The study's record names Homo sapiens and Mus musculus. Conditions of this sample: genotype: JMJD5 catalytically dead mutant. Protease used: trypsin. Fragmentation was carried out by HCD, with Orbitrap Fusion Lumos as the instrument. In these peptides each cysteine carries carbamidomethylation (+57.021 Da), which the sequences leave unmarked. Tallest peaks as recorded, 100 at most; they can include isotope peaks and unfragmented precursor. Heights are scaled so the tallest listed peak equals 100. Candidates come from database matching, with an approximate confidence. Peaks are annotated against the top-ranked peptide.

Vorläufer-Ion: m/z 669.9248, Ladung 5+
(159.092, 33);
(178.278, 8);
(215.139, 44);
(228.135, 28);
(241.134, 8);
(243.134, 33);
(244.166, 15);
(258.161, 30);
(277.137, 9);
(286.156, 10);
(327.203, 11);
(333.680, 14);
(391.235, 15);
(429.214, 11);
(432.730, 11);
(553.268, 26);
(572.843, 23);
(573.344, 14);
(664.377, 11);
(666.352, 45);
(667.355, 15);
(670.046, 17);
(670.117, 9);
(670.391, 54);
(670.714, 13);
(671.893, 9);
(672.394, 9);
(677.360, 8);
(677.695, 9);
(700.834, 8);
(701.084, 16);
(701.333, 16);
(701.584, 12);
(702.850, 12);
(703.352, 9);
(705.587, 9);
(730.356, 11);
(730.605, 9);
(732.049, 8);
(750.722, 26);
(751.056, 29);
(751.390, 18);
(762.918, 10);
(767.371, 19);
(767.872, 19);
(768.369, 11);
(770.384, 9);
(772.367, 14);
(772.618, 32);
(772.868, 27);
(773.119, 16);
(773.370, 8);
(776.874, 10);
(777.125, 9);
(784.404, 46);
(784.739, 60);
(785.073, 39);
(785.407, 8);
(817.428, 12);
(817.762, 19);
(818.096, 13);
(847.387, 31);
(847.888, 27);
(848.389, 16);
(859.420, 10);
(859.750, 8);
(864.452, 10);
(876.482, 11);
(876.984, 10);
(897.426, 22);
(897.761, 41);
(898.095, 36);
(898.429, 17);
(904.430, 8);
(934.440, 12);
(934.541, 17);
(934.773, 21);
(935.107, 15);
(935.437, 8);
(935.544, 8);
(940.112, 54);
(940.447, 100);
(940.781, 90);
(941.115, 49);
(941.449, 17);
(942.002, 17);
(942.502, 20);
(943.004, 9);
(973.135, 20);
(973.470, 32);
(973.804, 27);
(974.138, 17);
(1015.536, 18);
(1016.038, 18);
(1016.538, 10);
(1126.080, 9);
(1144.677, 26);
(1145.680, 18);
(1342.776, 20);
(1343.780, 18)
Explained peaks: immonium W 159.092 | a2 215.139 | b2 243.134 | y2 244.166 | y3 391.235 | b3 429.214 | y11^2 702.850 | y11^2 isotope 703.352 | y12^2 767.371 | y12^2 isotope 767.872 | y12^2 2nd isotope 768.369 | b13^2 770.384 | y13^2 847.387 | y13^2 isotope 847.888 | y13^2 2nd isotope 848.389 | y22^3 897.426 | y22^3 isotope 897.761 | y22^3 2nd isotope 898.095 | y22^3 3rd isotope 898.429 | y23^3 940.112 | y23^3 isotope 940.447 | y23^3 2nd isotope 940.781 | y23^3 3rd isotope 941.115 | y24^3 973.135 | y24^3 isotope 973.470 | y24^3 2nd isotope 973.804 | y24^3 3rd isotope 974.138
Assignment: LEWVQDNIRAAQDLCEEALRHYEDFPK 99%
Modified residues: only the fixed ones | Formula: C147H221N41O47S | Matched intensity: 40% | Bond coverage: 10 of 26 | Protein match: Pre-mRNA-processing factor 6 (PRPF6, O94906) | Order taken from the database: L1-E2, D6-D13, E17-D24, P26-K27